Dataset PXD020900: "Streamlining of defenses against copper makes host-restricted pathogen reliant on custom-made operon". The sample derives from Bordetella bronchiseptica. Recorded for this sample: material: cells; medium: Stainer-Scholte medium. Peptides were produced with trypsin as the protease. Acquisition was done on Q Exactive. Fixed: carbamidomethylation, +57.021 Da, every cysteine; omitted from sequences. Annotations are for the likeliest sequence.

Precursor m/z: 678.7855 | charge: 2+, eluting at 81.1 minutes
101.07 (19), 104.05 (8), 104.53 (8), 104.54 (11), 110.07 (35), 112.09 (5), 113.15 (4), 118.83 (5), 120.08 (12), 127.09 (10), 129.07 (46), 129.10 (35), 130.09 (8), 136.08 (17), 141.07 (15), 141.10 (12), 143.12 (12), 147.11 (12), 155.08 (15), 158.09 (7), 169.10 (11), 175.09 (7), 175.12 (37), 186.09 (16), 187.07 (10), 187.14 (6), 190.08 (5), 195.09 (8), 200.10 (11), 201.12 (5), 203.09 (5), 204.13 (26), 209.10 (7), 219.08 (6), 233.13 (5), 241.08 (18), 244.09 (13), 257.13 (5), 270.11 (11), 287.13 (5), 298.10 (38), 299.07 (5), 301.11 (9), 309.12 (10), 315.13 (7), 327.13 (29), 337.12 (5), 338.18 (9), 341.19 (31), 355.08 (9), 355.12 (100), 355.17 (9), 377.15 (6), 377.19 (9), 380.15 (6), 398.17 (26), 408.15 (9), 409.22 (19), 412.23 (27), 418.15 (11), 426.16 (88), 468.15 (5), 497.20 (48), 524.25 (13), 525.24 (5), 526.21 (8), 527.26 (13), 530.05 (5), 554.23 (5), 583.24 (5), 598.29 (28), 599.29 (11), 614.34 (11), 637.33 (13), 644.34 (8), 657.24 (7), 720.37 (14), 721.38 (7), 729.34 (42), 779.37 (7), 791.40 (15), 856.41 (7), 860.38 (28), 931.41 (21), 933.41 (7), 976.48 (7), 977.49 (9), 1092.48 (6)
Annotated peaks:
  147.11 y1+ +K
  204.13 y2+ +G
  341.19 y3+ +H
  412.23 y4+ +A
  527.26 y5+ +D
  598.29 y6+ +A
  729.34 y7+ +M
  860.38 y8+ +M
  931.41 y9+ +A
  241.08 b2+ +[Gln->pyro-Glu]-QE
  298.10 b3+ +G
  355.12 b4+ +G
  426.16 b5+ +A
  497.20 b6+ +A
  129.10 y1-H2O+
  130.09 y1-NH3+
  337.12 b4-H2O+
  408.15 b5-H2O+
  270.11 a3+
  327.13 a4+
  398.17 a5+
  175.09 int(AM-CO)
  186.09 int(GGA)
  187.07 int(EG)
  195.09 int(HG)
  203.09 int(AM)
  209.10 int(AH)
  244.09 int(EGG)
  257.13 int(GGAA)
  101.07 imm(Q)
  104.05 imm(M)
  110.07 imm(H)
Ranking:
  [Gln->pyro-Glu]-QEGGAAMMADAHGK (0.99)
PTMs: cyclisation to pyroglutamate on the N-terminus | Elemental formula: C54H85N17O20S2 | Mass error: -2.5 ppm | Protein: Thiamine pyrophosphate enzyme, N-terminal TPP binding domain protein (L490_1198, A0ABR4RBB1) | Protein's organism: Bordetella bronchiseptica
Likely interfering peptide: AGADGQAM[Oxidation]IDAYR [z=2] - b2+ 129.07, y1+ 175.12, b3+ 200.10, b4+ 315.13, y2+ 338.18, y3+ 409.22, y4+ 524.25, y5+ 637.33